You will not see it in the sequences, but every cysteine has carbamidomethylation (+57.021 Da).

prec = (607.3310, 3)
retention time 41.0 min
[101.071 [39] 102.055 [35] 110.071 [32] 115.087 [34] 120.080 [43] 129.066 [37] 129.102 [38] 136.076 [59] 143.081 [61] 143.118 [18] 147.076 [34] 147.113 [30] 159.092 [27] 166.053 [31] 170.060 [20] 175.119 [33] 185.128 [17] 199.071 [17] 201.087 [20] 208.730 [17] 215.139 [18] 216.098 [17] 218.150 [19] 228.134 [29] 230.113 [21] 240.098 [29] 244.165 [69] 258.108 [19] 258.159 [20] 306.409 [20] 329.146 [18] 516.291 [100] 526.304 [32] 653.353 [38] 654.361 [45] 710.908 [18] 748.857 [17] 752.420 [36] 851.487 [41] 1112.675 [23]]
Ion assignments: 175.119 -> y1 +R; 516.291 -> y4 +PPF; 653.353 -> y5 +H; 752.420 -> y6 +V; 851.487 -> y7 +V; 526.304 -> y9(2+) +TV; 654.361 -> y12(2+) +GAQ; 710.908 -> y13(2+) +L; 143.081 -> b2 +AA; 115.087 -> a2; 129.066 -> internal-GA; 201.087 -> internal-AE; 230.113 -> internal-QT; 240.098 -> internal-EQ-18; 258.108 -> internal-EQ; 329.146 -> internal-AEQ; 101.071 -> immonium Q; 102.055 -> immonium E; 110.071 -> immonium H; 120.080 -> immonium F
Candidate: AAEQLGAQTVVVHPPFR, 99%
PTMs: none | Error: -1.6 ppm | Intensity explained: 57% | Cleavages seen: 9 of 16 | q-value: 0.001 | From protein: Uncharacterized protein Rv0498 (Rv0498, P9WKU1) | Residues: 90-106 | Species: Mycobacterium tuberculosis | Observed mass: 1818.971 Da | Residues whose order the peaks leave open: E3-Q4, G6-Q8, T9-V10, P14-F16

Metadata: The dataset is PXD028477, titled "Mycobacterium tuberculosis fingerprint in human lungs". Species listed for the study: Homo sapiens and Mycobacterium tuberculosis H37Rv. Conditions of this sample: material: exhaled breath condensate; extract: total protein, trypsin digest. Proteins were proteolysed with trypsin. Instrument of acquisition: Q Exactive HF-X.